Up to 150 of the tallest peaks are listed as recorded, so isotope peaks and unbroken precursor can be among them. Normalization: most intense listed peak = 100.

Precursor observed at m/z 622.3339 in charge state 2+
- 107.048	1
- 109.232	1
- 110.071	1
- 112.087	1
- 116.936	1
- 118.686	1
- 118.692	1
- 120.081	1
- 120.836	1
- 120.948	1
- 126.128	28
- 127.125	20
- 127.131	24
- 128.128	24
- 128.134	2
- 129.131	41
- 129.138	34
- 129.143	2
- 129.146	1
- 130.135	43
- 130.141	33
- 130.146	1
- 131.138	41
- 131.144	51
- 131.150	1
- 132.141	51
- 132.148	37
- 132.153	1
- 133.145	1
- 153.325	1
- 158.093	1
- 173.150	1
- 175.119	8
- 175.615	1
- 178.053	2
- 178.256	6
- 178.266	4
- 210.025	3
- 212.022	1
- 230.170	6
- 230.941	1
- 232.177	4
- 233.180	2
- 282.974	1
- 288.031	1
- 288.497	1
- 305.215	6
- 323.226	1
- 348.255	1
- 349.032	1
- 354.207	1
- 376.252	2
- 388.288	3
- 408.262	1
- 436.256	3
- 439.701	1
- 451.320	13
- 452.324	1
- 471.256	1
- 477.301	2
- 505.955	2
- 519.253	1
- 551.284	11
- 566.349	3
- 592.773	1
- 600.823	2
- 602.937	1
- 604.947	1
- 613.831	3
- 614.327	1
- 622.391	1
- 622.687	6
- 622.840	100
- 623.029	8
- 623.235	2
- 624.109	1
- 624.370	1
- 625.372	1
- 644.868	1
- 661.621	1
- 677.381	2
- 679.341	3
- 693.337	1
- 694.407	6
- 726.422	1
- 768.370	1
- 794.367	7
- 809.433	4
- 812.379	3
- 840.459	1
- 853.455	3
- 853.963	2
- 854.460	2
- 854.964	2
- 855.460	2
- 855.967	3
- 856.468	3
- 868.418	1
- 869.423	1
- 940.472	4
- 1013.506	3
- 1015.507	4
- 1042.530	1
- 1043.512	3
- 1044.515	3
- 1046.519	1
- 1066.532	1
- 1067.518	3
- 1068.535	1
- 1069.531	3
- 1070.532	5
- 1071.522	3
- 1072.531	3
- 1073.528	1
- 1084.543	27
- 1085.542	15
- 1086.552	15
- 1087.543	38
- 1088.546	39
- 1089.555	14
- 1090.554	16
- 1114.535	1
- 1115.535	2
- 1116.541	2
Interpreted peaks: y1 +R 175.119, y4 +NTE 519.253, y7 +TFT 868.418, b1 +[+304.2071]-A 376.252, b2 +T 477.301, b3 +F 624.370, y1-NH3 158.093, a1 348.255, Imm-R-NH3 112.087, Imm-F 120.081, tag ion 305.215, reporter ion 126.128, reporter ion 127.125, reporter ion 127.131, reporter ion 128.128, reporter ion 128.134, reporter ion 129.131, reporter ion 129.138, reporter ion 129.143, reporter ion 129.146, reporter ion 130.135, reporter ion 130.141, reporter ion 130.146, reporter ion 131.138, reporter ion 131.144, reporter ion 131.150, reporter ion 132.141, reporter ion 132.148, reporter ion 132.153, reporter ion 133.145
Proposed sequence: [+304.2071]-ATFTNTER - 0.90
Source protein: ATP-binding cassette sub-family A member 9 (Abca9, Q8K449)
Observed mass: 1242.653 Da

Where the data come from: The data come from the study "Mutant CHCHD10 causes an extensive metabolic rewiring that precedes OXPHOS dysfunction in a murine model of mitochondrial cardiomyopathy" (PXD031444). Source species: Mus musculus. Proteins were cut into peptides with trypsin. MS/MS on Orbitrap Fusion Lumos, fragmentation by HCD.